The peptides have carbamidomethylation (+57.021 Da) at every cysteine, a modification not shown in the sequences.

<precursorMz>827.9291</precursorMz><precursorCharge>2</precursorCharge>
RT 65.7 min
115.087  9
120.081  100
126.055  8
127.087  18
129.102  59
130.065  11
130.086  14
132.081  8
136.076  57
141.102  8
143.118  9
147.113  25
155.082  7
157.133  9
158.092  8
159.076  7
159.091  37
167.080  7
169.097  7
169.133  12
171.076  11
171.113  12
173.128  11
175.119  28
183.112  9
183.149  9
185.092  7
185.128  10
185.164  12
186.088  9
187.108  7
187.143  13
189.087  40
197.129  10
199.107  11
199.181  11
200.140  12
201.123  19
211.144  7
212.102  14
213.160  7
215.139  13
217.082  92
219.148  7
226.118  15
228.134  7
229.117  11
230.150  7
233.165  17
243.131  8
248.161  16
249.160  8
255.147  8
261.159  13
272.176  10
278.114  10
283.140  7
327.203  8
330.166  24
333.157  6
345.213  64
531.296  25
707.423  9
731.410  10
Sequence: SELFANYVSIWPTK
ID confidence: 99%
Not ruled out: none close
Modifications: none
Molecular formula: C79H115N17O22
Monoisotopic mass: 1653.8403 Da
Matched intensity: 66%
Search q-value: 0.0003
Neutral mass: 1653.844 Da
Residues the ladder does not order: S1-E2, F4-V8, S9-I10
Explained peaks: 147.113 is y1 +K; 248.161 is y2 +T; 345.213 is y3 +P; 531.296 is y4 +W; 731.410 is y6 +SI; 217.082 is b2 +SE; 330.166 is b3 +L; 129.102 is y1-H2O; 130.086 is y1-NH3; 230.150 is y2-H2O; 327.203 is y3-H2O; 189.087 is a2; 158.092 is int. AN-CO; 169.097 is int. VS-H2O; 171.113 is int. PT-CO; 173.128 is int. SI-CO; 183.112 is int. SI-H2O; 186.088 is int. AN; 187.108 is int. VS; 199.107 is int. PT; 201.123 is int. SI; 233.165 is int. LF-CO; 261.159 is int. LF; 278.114 is int. NY; 333.157 is int. FAN; 120.081 is F immonium; 136.076 is Y immonium; 159.091 is W immonium

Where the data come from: Peptides were produced with trypsin as the protease. The data were collected using HCD fragmentation.